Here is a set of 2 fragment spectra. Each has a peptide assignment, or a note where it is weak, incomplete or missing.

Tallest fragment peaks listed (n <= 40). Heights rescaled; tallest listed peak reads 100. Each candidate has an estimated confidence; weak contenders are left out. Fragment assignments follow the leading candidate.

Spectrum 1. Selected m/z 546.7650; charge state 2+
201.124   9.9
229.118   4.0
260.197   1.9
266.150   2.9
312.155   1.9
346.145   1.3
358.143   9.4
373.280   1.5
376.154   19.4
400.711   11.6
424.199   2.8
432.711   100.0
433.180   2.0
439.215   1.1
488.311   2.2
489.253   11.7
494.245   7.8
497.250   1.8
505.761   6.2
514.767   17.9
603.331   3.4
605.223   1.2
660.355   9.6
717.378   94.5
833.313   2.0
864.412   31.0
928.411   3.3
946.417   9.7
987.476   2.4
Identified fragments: 201.124 [a2] | 229.118 [b2] | 260.197 [y2] | 312.155 [b3-CH4SO] | 358.143 [b3-H2O] | 373.280 [y3] | 376.154 [b3] | 400.711 [y8-CH4SO^2+] | 424.199 [y8-NH3^2+] | 432.711 [y8^2+] | 433.180 [b4] | 488.311 [y4] | 489.253 [y9^2+] | 514.767 [precursor-CH4SO^2+] | 603.331 [y5] | 605.223 [b6] | 660.355 [y6] | 717.378 [y7] | 864.412 [y8] | 928.411 [b9-H2O] | 946.417 [b9]
Match: DLM(ox)GGDDLIK
Estimated probability: 99%
Chemical formula: C45H77N11O18S | Taxon: Plasmodium falciparum | Residues the ladder does not order: none

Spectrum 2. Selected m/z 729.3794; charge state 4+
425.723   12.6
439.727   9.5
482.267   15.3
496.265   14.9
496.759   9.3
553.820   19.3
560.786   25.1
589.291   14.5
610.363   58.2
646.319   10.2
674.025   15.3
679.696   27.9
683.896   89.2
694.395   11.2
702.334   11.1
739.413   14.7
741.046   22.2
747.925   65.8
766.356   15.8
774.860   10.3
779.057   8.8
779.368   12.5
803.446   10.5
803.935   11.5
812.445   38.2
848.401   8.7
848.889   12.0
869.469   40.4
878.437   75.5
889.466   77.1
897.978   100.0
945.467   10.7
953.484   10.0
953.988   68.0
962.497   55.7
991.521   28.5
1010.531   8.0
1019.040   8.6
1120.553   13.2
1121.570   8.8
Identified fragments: none made
Match: no reliable match

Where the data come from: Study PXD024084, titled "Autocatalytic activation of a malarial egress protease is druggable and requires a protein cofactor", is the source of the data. The sample was prepared from Plasmodium falciparum 3D7. Digest: trypsin. Data were collected with CID fragmentation on Orbitrap Fusion Lumos.